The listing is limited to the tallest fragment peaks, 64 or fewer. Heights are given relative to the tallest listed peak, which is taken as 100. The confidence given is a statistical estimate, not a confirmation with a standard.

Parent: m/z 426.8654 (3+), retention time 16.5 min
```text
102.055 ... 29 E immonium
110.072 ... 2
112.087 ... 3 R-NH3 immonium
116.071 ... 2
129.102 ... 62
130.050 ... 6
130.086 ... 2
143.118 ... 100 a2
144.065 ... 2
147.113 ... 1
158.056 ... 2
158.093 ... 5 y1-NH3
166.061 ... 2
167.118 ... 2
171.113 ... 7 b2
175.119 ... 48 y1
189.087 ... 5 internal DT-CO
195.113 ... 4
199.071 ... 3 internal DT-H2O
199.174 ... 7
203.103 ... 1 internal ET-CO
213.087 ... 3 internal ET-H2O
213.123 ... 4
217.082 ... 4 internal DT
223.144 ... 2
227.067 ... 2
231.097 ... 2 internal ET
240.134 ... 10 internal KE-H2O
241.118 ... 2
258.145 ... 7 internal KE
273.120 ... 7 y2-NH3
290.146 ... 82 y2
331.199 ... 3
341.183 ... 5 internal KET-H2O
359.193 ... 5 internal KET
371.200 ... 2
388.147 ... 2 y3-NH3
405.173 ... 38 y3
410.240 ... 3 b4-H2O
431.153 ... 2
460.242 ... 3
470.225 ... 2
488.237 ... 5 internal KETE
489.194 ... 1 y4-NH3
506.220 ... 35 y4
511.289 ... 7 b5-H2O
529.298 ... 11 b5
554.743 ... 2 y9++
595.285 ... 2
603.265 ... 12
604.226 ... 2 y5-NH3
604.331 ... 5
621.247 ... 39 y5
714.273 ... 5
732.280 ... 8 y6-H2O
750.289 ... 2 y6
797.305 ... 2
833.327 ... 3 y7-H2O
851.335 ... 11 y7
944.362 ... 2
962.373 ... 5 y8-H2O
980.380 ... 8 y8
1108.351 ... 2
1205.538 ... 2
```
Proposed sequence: GIKETEDTDDR - 99%
Modified residues: none | Calculated monoisotopic mass: 1277.5735 Da | Share of listed intensity explained: 78% | Cleavages seen: 9 of 10 | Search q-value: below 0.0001 | Precursor neutral mass: 1277.574 Da

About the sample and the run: Sample: Schistosoma mansoni. Protease for the digest: trypsin.